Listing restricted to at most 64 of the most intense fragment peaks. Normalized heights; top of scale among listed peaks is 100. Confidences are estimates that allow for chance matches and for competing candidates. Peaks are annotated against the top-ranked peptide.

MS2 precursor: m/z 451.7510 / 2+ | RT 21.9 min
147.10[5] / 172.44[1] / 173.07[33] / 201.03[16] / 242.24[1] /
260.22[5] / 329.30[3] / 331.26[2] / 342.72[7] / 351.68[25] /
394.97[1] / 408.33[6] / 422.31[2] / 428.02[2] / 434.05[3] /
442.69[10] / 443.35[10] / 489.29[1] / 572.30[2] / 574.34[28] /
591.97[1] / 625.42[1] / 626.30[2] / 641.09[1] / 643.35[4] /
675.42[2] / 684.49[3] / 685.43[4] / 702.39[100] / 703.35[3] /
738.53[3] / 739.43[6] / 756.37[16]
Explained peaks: y1 = 147.10, a2 = 173.07, b2 = 201.03, y2-H2O = 242.24, y2 = 260.22, b3 = 329.30, y3 = 331.26, y6-H2O(2+) = 342.72, y6(2+) = 351.68, y7(2+) = 408.33, parent-H2O(2+) = 442.69, b5 = 572.30, y5 = 574.34, b6 = 643.35, y6-H2O = 684.49, y6-NH3 = 685.43, y6 = 702.39, y6 isotope = 703.35, b7-H2O = 738.53, b7-NH3 = 739.43, b7 = 756.37
Candidates, best first:
1) SLQNEAIK	99%
Monoisotopic mass: 901.4869 Da | Mass error: +0.6 ppm | Share of listed intensity explained: 91% | Species: Bacillus subtilis | Termini: one end was not made by the enzyme

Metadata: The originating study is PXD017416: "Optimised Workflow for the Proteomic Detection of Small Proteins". Derived from Bacillus subtilis subsp. subtilis str. 168. Digestion of the proteins employed trypsin. The experiment used CID for fragmentation. MS2 resolution: low (0.5 m/z tolerance).